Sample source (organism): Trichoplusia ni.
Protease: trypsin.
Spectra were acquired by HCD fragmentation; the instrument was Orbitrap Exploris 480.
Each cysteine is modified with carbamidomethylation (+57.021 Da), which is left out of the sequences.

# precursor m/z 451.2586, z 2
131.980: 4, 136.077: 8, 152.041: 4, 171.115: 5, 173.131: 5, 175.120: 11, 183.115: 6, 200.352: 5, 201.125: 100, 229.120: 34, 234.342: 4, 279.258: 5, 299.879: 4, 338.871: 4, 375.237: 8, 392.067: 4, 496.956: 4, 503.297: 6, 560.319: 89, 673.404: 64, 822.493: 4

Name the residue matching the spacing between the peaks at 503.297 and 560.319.
The separation is 57.022, consistent with glycine (G) at residue mass 57.021.

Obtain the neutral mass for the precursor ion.
900.503 Da. Working: subtract the proton mass 1.00728 from the m/z, then multiply by 2.

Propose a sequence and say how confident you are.
DLLGQSLR (prob. 0.99)

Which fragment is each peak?
171.12 is int(LG), 175.12 is y1, 201.13 is a2, 229.12 is b2, 375.24 is y3, 503.30 is y4, 560.32 is y5, 673.40 is y6

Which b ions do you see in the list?
b2.

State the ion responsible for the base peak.
m/z 201.125 is due to a2, that is, the first 2 residues (DL), charge 1+, minus CO.

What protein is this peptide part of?
Conserved oligomeric Golgi complex subunit 2 (LOC113498660, A0A7E5W2Q7), residues 503 to 510.